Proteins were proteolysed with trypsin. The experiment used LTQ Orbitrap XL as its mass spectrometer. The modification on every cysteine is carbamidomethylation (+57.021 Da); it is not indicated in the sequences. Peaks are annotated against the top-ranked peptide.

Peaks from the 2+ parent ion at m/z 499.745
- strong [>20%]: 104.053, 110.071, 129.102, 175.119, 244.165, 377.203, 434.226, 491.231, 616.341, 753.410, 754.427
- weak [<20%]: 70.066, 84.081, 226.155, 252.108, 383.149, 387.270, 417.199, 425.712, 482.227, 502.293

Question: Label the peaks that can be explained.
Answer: [(175.12, "y(1)"), (387.27, "y(3)"), (502.29, "y(4)"), (616.34, "y(5)"), (377.20, "y(6)++"), (434.23, "y(7)++"), (383.15, "b(3)"), (425.71, "y(7)-NH3++"), (491.23, "precursor-NH3++"), (252.11, "int. NH"), (104.05, "immonium M"), (110.07, "immonium H")]

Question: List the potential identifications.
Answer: MNHNDVLR - 99%

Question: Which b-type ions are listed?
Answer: b3.

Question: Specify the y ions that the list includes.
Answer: y1, y3, y4, y5, y6 and y7.

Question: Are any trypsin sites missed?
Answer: Zero missed sites.